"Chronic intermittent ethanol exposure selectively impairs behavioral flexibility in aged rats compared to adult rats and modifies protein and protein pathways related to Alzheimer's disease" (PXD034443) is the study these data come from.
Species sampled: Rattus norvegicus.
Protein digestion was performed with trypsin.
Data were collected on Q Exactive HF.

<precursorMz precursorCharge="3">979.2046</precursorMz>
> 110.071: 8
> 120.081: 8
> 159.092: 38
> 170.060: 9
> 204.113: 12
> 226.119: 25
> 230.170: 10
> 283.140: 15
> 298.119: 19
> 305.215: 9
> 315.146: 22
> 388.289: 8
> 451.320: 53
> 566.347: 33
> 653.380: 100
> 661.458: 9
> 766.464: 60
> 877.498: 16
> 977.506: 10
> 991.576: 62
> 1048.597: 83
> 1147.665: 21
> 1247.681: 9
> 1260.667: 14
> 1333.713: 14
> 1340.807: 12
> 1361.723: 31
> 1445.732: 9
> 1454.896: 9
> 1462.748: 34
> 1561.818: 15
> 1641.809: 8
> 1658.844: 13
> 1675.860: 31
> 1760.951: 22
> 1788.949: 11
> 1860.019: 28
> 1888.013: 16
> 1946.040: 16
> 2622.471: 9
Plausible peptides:
* WQTSGIFRPFIEVNIVGPQLSDK[TMTpro] [0.99]
Mods: a TMTpro tag on K23
Molecular formula: C130[13C]7H212N32[15N]2O37
Calculated monoisotopic mass: 2934.5928 Da
Precursor error: -0.3 ppm
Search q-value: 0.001
Protein: Protein unc-13 homolog A (Unc13a, Q62768)
Residues: 1591-1613
Measured neutral mass: 2934.592 Da
Annotation: 653.38 y3; 1048.60 y7; 991.58 y6; 766.46 y4; 451.32 y1; 159.09 immonium W; 1462.75 b12; 566.35 y2; 1675.86 b14; 1860.02 a16; 226.12 internal-PQ; 1760.95 a15; 315.15 b2; 1147.67 y8; 298.12 b2-NH3; 877.50 y5-NH3; 1888.01 b16; 283.14 internal-GPQ; 1561.82 b13; 1333.71 b11; 1658.84 b14-NH3; 1788.95 b15; 305.22 tag ion; 1445.73 b12-NH3; 120.08 immonium F